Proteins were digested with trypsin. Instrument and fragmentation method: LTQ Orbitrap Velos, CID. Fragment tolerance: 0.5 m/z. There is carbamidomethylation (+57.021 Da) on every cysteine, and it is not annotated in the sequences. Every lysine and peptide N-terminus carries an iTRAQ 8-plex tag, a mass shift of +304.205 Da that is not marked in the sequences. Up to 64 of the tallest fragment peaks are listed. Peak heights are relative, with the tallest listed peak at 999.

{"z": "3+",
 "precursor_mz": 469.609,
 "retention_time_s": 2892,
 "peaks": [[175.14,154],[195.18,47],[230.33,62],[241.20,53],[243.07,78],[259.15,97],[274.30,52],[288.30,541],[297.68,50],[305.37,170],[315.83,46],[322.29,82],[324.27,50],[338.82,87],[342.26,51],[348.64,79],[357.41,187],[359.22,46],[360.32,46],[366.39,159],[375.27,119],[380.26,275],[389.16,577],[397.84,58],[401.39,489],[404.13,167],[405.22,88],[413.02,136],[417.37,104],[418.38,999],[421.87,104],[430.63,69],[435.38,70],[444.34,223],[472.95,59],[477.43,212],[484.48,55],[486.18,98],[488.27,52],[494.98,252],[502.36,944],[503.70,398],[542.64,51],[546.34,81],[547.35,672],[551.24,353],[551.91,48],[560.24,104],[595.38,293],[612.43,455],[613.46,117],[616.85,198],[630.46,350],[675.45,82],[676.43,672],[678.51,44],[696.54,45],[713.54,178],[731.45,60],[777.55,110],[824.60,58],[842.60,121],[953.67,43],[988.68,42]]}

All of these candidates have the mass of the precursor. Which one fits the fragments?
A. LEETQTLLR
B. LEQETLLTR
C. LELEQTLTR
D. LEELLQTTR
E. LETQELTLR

Option A, LEETQTLLR.

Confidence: 0.99
Marked peaks:
y1	175.14
y2	288.30
y5²⁺	315.83
b3²⁺	338.82
y6-H2O²⁺	357.41
y6²⁺	366.39
b4-H2O²⁺	380.26
b4²⁺	389.16
y3	401.39
b1	418.38
y7-H2O²⁺	421.87
b5-H2O²⁺	444.34
b6-H2O²⁺	494.98
y4	502.36
b6²⁺	503.70
b2	547.35
b7²⁺	560.24
b8²⁺	616.85
y5	630.46
b3	676.43
y6	731.45
b4	777.55